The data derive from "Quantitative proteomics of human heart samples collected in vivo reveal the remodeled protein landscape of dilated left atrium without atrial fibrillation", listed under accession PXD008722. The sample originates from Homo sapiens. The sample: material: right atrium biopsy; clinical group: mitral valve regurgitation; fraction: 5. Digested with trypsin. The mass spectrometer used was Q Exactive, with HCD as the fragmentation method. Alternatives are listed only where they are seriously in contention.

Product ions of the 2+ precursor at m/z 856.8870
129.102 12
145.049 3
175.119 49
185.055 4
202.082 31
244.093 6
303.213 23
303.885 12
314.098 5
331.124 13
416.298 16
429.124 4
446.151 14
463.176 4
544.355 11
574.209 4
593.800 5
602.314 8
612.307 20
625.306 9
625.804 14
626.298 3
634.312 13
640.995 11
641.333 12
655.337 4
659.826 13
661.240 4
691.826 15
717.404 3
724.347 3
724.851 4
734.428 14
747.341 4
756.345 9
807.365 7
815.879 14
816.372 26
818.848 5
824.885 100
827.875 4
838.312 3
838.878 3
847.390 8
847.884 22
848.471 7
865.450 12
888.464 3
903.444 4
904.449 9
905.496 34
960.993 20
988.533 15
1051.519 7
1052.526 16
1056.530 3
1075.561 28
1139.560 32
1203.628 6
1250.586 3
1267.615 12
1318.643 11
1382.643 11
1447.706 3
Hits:
  SNEDQSM(+15.99)GNW(+3.99)QIKR (0.90)
Precursor mass error: +0.6 ppm
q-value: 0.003
Protein match: Prelamin-A/C (LMNA, P02545)
Measured neutral mass: 1711.759 Da
Fragment ions: 175.119 -> y1; 185.055 -> b2-NH3; 202.082 -> b2; 244.093 -> internal NE; 303.213 -> y2; 314.098 -> b3-NH3; 331.124 -> b3; 416.298 -> y3; 429.124 -> b4-NH3; 446.151 -> b4; 544.355 -> y4; 574.209 -> b5; 602.314 -> y10-CH4SO²⁺; 625.306 -> y10-H2O²⁺; 625.804 -> y10-NH3²⁺; 634.312 -> y10²⁺; 659.826 -> y11-CH4SO²⁺; 661.240 -> b6; 691.826 -> y11²⁺; 717.404 -> y5-NH3; 724.347 -> y12-CH4SO²⁺; 724.851 -> y12-CH4SO²⁺ M+1; 734.428 -> y5; 747.341 -> y12-H2O²⁺; 756.345 -> y12²⁺; 824.885 -> p-CH4SO²⁺; 847.884 -> p-H2O²⁺; 848.471 -> y6; 888.464 -> y7-NH3; 905.496 -> y7; 988.533 -> y8-CH4SO; 1052.526 -> y8; 1075.561 -> y9-CH4SO; 1139.560 -> y9; 1250.586 -> y10-NH3; 1267.615 -> y10; 1318.643 -> y11-CH4SO; 1382.643 -> y11